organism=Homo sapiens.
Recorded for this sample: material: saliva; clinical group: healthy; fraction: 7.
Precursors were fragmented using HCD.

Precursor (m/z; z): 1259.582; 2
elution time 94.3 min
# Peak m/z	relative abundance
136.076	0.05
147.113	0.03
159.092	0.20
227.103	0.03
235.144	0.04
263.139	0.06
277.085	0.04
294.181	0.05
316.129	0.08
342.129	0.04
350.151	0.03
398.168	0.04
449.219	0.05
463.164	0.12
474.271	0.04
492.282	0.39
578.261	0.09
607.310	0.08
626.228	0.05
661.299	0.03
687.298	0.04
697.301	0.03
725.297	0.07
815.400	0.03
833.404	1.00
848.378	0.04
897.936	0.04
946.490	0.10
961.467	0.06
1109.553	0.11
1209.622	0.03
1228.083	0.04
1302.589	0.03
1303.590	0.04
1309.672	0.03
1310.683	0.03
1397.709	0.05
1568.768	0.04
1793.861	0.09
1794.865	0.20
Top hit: VYWEM[+15.9949]PEGNSTVYIPEDPTFK
Match probability: 99%
Elemental formula: C116H164N24O37S
Monoisotopic mass: 2517.1410 Da
Explained intensity: 84%
From protein: Ammonium transporter Rh type C (RHCG, Q9UBD6)
Location: 434-454
Observed mass: 2517.149 Da
What each peak is: 136.076 imm Y | 147.113 y1 | 159.092 imm W | 227.103 PE internal | 235.144 a2 | 263.139 b2 | 277.085 EM[+15.9949] internal | 294.181 y2 | 316.129 WE internal | 342.129 PED internal | 350.151 YW internal | 398.168 PEGN internal | 449.219 b3 | 463.164 WEM[+15.9949] internal | 474.271 y4-H2O | 492.282 y4 | 578.261 b4 | 607.310 y5 | 626.228 YWEM[+15.9949] internal | 661.299 b5-CH4SO | 687.298 PEDPTF internal | 697.301 a5 | 725.297 b5 | 815.400 y7-H2O | 833.404 y7 | 946.490 y8 | 1109.553 y9 | 1309.672 y11 | 1310.683 y11 iso1 | 1793.861 y16